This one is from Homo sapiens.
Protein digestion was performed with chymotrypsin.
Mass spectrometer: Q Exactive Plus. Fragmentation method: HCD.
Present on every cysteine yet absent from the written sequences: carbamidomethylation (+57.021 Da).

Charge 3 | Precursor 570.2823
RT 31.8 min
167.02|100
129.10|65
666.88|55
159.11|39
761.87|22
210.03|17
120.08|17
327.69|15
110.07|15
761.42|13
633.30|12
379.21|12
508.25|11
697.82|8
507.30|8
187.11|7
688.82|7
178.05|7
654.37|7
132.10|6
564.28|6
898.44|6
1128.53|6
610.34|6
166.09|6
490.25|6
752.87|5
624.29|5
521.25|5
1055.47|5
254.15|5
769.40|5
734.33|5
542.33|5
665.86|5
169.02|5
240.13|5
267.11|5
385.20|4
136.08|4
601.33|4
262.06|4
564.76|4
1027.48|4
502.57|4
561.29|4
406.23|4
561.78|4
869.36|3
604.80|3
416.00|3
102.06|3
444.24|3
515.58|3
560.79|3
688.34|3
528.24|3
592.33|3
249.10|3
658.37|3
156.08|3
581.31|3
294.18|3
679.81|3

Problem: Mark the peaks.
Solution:
  166.09 y1
  379.21 y3
  507.30 y4
  254.15 y4²⁺
  654.37 y5
  327.69 y5²⁺
  769.40 y6
  385.20 y6²⁺
  898.44 y7
  1027.48 y8
  1128.53 y9
  564.76 y9²⁺
  633.30 y10²⁺
  697.82 y11²⁺
  761.87 y12²⁺
  508.25 y12³⁺
  187.11 b2
  444.24 b4
  581.31 b5
  1055.47 b9
  528.24 b9²⁺
  624.29 y10-H2O²⁺
  688.82 y11-H2O²⁺
  752.87 y12-H2O²⁺
  159.11 a2
  564.28 precursor-H2O³⁺
  102.06 immonium E
  110.07 immonium H
  120.08 immonium F

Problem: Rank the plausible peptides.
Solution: SVKEHTEEDFKGRF
Chance of being right: 99%